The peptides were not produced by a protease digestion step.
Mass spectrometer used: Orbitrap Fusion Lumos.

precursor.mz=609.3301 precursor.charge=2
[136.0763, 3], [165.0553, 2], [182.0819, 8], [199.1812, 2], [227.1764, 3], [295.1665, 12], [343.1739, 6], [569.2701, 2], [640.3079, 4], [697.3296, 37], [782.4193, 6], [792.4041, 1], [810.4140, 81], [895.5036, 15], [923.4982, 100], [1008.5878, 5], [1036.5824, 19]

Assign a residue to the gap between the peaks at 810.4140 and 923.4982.
Gap: 113.0842 | Match: leucine or isoleucine (L/I) | Residue mass: 113.0841

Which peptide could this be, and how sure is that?
#1 RADPEAGLLLY [99%]

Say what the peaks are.
136.0763: Y immonium
182.0819: y1
199.1812: int LL-CO
227.1764: int LL
295.1665: y2
343.1739: b3
569.2701: b5
640.3079: b6
697.3296: b7
782.4193: a8
792.4041: b8-H2O
810.4140: b8
895.5036: a9
923.4982: b9
1008.5878: a10
1036.5824: b10

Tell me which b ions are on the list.
b3, b5, b6, b7, b8, b9 and b10.